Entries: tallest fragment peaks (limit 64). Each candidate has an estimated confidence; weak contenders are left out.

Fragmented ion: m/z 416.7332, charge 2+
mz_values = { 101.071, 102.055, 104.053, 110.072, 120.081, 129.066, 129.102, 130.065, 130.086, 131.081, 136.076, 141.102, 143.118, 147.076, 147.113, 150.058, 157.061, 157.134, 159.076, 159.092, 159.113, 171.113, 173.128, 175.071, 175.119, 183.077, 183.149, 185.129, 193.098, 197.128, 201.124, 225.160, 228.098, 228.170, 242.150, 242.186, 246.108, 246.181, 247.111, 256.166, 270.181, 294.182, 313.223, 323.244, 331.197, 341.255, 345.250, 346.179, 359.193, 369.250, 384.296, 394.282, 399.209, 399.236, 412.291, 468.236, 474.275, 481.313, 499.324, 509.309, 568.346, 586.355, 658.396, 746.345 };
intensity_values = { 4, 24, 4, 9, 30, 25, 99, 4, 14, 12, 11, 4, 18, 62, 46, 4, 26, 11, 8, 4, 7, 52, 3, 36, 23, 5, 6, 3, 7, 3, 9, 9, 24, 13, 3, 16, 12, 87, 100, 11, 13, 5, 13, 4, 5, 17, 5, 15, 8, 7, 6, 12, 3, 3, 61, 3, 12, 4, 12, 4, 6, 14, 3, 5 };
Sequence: SSAIKVPM
How sure: almost certain, 99%
Modified residues: none
Molecular formula: C36H65N9O11S
Precursor mass error: -0.7 ppm
Share of listed intensity explained: 39%
Bonds covered: 6 of 7
Residues the ladder does not order: none
Marked peaks:
104.05 → immonium M
147.08 → a2
150.06 → y1
157.06 → b2-H2O
175.07 → b2
228.10 → b3-H2O
246.11 → b3
247.11 → y2
294.18 → y5^2
313.22 → internal-AIK
331.20 → a4
341.26 → internal-IKV
346.18 → y3
359.19 → b4
412.29 → internal-AIKV
474.28 → y4
568.35 → b6-H2O
586.36 → b6
658.40 → y6

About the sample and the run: The peptides result from digestion with trypsin. MS/MS acquired on Q Exactive HF-X.